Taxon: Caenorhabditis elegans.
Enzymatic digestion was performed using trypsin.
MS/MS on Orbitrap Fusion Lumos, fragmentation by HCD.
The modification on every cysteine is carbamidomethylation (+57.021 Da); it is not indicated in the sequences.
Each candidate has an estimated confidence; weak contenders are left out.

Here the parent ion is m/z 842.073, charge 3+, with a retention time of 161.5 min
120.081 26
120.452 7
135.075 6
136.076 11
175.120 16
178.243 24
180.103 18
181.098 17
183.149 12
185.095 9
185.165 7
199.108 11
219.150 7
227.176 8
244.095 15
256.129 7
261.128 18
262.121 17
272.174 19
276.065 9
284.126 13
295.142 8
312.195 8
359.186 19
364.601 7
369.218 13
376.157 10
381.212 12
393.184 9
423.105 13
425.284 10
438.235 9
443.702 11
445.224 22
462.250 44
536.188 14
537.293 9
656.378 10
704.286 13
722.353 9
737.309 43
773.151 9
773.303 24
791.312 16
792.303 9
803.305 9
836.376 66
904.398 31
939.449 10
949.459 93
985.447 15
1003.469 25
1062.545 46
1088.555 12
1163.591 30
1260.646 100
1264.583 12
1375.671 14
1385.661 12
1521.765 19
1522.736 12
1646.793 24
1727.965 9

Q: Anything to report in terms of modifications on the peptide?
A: Yes, specifically oxidation on M2 and oxidation to kynurenine on W19.

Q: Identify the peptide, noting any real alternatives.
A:
- IM[+15.9949]DCPASLVFNPTILVCDW[+3.9949]PR [90%]

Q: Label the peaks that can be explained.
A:
| m/z | ion |
|---|---|
| 120.081 | imm F |
| 175.120 | y1 |
| 181.098 | PT-H2O internal |
| 199.108 | PT internal |
| 227.176 | IL internal |
| 256.129 | PAS internal |
| 261.128 | b2 |
| 262.121 | FN internal |
| 272.174 | y2 |
| 276.065 | DC internal |
| 312.195 | PTI internal |
| 369.218 | PASL internal |
| 376.157 | b3 |
| 423.105 | M[+15.9949]DC internal |
| 445.224 | y3-NH3 |
| 462.250 | y3 |
| 536.188 | b4 |
| 704.286 | b6 |
| 737.309 | y5 |
| 773.303 | b7-H2O |
| 791.312 | b7 |
| 836.376 | y6 |
| 904.398 | b8 |
| 949.459 | y7 |
| 985.447 | b9-H2O |
| 1003.469 | b9 |
| 1062.545 | y8 |
| 1163.591 | y9 |
| 1260.646 | y10 |
| 1264.583 | b11 |
| 1521.765 | y12 |

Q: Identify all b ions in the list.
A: b2, b3, b4, b6, b7, b8, b9 and b11.